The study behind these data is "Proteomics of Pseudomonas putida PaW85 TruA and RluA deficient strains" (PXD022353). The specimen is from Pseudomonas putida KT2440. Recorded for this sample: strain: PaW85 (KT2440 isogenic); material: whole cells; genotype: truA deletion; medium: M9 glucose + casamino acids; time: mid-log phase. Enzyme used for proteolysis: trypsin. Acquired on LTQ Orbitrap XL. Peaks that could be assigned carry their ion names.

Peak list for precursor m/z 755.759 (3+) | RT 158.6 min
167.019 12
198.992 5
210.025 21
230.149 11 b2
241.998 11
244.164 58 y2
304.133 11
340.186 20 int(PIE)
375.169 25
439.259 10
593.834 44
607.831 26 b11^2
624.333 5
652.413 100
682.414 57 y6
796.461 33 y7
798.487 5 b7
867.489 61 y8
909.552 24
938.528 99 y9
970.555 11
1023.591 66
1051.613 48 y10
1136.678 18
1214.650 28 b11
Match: TKVKNQVMDGLLAANPIEVPK [high]
Modified residues: none | Molecular formula: C100H173N27O30S | Theoretical neutral mass: 2264.2562 Da | Matched intensity: 55% | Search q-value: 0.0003 | Protein match: Trigger factor (tig, Q88KJ1) | Precursor neutral mass: 2264.255 Da | Residues whose order the peaks leave open: T1-K2, V3-V7, M8-L11, P16-V19, P20-K21
Another precursor seems to contribute: TAMAINGSIPGPILR/2 at m/z 755.93, with b3 at 304.133, b4 at 375.169, y6 at 652.413, y9 at 909.552, y10 at 1023.591, y11 at 1136.678